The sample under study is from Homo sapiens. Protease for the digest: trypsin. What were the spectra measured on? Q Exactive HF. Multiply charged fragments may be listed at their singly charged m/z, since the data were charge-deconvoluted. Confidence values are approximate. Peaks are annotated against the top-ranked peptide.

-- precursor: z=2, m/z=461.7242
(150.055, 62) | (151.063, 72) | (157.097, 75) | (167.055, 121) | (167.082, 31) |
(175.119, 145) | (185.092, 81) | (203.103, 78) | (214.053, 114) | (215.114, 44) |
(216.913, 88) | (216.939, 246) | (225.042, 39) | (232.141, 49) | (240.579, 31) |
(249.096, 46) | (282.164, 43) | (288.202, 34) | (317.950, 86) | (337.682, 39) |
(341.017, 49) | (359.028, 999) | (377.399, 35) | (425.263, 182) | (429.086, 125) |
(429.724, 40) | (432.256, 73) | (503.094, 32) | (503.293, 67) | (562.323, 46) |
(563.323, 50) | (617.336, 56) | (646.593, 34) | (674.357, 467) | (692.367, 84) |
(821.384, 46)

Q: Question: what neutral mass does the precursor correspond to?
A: The neutral mass is 921.434 Da, from (m/z − 1.00728) × 2.

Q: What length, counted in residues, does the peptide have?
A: Peptide length = 9 residues.

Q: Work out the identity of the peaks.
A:
175.119: y1
232.141: y2
432.256: y4
503.293: y5
617.336: y6
674.357: y7
337.682: y7^2
215.114: y2-NH3
185.092: b2-CH4SO
429.724: p-CH4SO^2

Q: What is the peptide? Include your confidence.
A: TM[+15.9949]GNATVGR
ID confidence: 99%

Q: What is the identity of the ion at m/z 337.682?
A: Identity of m/z 337.682: y7^2 - the last 7 residues (GNATVGR), charge 2+.

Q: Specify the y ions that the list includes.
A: y1, y2, y4, y5, y6 and y7.

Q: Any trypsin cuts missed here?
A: None present.